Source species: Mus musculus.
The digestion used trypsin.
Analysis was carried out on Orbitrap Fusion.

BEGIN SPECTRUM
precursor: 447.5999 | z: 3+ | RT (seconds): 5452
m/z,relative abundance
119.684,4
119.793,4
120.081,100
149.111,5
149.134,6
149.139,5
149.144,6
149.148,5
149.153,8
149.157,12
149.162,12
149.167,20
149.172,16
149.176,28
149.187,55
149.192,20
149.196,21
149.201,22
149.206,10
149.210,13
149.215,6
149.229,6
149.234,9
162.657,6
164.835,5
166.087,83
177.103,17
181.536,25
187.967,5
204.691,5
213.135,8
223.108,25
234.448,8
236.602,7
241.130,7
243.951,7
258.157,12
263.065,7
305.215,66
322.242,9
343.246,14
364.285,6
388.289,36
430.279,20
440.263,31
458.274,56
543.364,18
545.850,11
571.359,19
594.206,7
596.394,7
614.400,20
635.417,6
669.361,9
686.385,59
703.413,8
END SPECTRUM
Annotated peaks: [(166.087, "y1"), (223.108, "y2"), (258.157, "b2"), (458.274, "b4"), (571.359, "b5"), (686.385, "b6"), (241.130, "b2-NH3"), (440.263, "b4-H2O"), (669.361, "b6-NH3"), (343.246, "a3"), (430.279, "a4"), (543.364, "a5"), (120.081, "immonium F"), (305.215, "intact tag")]
Interpretation: RTLSIDK(tmtpro)GF (confidence 99%)
Chemical formula: C54[13C]7H102N14[15N]2O17 | Error: -0.4 ppm | Intensity explained: 51% | Backbone bonds with an ion: 6 of 8 | Source protein: ATP-dependent 6-phosphofructokinase, liver type (Pfkl, P12382) | Location: 772-780 | Residues whose order the peaks leave open: R1-T2, L3-S4